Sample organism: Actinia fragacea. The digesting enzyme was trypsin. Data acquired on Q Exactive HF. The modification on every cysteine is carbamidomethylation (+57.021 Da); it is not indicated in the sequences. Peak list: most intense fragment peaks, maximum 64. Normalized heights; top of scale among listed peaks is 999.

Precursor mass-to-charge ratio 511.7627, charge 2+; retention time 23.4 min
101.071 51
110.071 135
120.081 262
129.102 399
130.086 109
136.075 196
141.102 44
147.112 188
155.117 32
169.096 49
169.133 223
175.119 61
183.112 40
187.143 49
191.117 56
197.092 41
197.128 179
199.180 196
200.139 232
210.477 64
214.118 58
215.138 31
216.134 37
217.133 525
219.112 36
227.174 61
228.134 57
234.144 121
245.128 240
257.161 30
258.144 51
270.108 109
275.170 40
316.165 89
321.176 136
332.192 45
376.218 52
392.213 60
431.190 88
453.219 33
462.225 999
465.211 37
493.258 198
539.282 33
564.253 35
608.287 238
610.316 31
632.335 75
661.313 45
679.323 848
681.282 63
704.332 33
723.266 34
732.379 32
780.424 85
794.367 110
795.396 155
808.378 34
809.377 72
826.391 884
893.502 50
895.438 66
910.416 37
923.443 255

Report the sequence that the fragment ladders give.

A precursor at m/z 511.7627 with charge 2+ means a neutral mass of 1021.511 Da.

Start at 19.018 (water plus a proton) and follow the y series from the C-terminus:
y1 147.112: +128.094 = K
y2 234.144: +87.032 = S
y3 321.176: +87.032 = S
y4 392.213: +71.037 = A
y5 493.258: +101.045 = T
y6 608.287: +115.029 = D
y7 679.323: +71.036 = A
y8 826.391: +147.068 = F
y9 923.443: +97.052 = P
From the final y ion to the full peptide (MH+): 99.08 = V

matched_peptide = VPFADTASSK; calculated_mass = 1021.508 Da.

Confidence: 0.99
Peak identities: 120.081 immonium F, 129.102 y1-H2O, 130.086 y1-NH3, 147.112 y1, 169.133 a2, 191.117 internal FA-CO, 197.128 b2, 216.134 y2-H2O, 217.133 internal PF-CO, 219.112 internal FA, 234.144 y2, 245.128 internal PF, 316.165 internal PFA, 321.176 y3, 392.213 y4, 431.190 internal PFAD, 453.219 y9-H2O²⁺, 462.225 y9²⁺, 493.258 y5, 608.287 y6, 661.313 y7-H2O, 679.323 y7, 808.378 y8-H2O, 826.391 y8, 923.443 y9
Probable second peptide in the scan: VNNSSHLGLAYTQK, charge 3, m/z 511.27; its peaks: 214.118 b2, 275.170 y2, 376.218 y3, 539.282 y4, 610.316 y5, 780.424 y7, 893.502 y8